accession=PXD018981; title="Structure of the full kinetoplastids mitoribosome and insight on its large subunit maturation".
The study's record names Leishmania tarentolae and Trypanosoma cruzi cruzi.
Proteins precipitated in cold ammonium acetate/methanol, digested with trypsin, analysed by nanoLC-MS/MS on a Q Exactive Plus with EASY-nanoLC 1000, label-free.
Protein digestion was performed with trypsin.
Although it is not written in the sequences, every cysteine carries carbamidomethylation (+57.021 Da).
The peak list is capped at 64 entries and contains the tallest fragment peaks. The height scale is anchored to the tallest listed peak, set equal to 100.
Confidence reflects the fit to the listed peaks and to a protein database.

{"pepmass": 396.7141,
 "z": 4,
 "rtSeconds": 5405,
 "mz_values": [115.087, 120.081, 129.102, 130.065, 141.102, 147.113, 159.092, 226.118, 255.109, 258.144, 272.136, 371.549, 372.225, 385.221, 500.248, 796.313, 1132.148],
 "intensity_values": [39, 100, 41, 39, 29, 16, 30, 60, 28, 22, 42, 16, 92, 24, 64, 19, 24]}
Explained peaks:
  147.113 y1 +K
  372.225 y3 +PQ
  272.136 b2 +DR
  385.221 b3 +L
  500.248 b4 +D
  129.102 y1-H2O
  258.144 y2-NH3
  255.109 b2-NH3
  226.118 int(PQ)
  120.081 immonium F
  159.092 immonium W
Ranked matches:
  DRLDPWKGPFPQK - 90%
Formula: C74H110N20O19; Calculated mass: 1582.8256 Da; Share of listed intensity explained: 76%; Bond coverage: 5 of 12; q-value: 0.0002; From protein: Rhodanese domain-containing protein (LtaPh_3035700, A0A640KTV9); Position in protein: 181-193; Taxon: Leishmania tarentolae; Residues whose order the peaks leave open: D1-R2, P5-F10, P11-Q12